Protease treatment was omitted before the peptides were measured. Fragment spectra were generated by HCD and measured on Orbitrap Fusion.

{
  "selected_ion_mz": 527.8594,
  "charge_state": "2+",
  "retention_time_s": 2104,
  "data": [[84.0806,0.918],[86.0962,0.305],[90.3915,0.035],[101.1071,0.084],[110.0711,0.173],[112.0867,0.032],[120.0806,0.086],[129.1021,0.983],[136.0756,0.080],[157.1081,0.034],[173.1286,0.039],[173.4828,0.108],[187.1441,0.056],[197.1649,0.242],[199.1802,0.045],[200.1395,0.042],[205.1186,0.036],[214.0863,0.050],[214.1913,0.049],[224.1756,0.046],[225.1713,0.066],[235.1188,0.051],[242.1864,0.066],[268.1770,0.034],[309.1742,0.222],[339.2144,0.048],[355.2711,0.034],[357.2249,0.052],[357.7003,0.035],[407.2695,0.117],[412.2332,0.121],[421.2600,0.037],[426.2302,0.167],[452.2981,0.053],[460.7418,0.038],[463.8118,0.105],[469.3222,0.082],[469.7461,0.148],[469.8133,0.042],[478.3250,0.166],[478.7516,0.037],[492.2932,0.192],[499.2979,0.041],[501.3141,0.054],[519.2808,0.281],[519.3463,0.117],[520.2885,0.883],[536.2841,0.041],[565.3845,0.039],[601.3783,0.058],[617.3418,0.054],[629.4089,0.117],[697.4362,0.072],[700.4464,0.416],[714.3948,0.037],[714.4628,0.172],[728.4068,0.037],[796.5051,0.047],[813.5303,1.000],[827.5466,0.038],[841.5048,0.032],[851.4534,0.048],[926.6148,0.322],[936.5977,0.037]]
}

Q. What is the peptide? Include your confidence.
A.
1. KILAKRINV (99%)

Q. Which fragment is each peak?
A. 84.0806 Imm-K-NH3; 86.0962 Imm-L/I; 101.1071 a1; 112.0867 Imm-R-NH3; 214.1913 a2; 224.1756 b2-H2O; 242.1864 b2; 355.2711 b3; 407.2695 y7(2+); 463.8118 y8(2+); 469.3222 b8(2+); 501.3141 y4; 519.3463 parent-NH3(2+); 629.4089 y5; 700.4464 y6; 796.5051 y7-NH3; 813.5303 y7; 926.6148 y8
Apparently also in the isolation window: RLSYPPHSV, 2+, precursor 528.29. Ions: 205.1186 y2; 357.2249 b3; 520.2885 b4; 536.2841 y5; 617.3418 b5; 714.3948 b6; 851.4534 b7